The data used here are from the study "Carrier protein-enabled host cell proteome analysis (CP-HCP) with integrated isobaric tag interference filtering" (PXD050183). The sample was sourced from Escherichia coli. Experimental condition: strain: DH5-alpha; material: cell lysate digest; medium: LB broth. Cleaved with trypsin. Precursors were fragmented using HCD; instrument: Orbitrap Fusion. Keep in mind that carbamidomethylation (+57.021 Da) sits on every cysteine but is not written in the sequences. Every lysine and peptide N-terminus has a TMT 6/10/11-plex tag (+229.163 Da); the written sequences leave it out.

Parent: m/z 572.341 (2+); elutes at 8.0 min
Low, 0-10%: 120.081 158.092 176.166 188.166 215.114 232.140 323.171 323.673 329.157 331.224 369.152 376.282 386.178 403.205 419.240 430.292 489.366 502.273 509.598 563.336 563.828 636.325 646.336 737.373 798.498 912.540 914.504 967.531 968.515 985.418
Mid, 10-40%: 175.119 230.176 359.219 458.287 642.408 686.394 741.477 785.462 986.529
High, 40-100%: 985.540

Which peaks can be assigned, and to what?
158.092 → y1-NH3
175.119 → y1
215.114 → y2-NH3
232.140 → y2
329.157 → y3-NH3
331.224 → a1
359.219 → b1
386.178 → y4-NH3
403.205 → y4
430.292 → a2
458.287 → b2
502.273 → y5
563.336 → p-H2O++
563.828 → p-NH3++
642.408 → b4
686.394 → y7
741.477 → b5
785.462 → y8
798.498 → b6
912.540 → b7

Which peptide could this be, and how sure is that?
#1 EVLAVGNGR 99%

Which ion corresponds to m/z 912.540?
m/z 912.540, ion b7, the first 7 residues (EVLAVGN), charge 1+.

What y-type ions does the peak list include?
y1, y2, y4, y5, y7 and y8.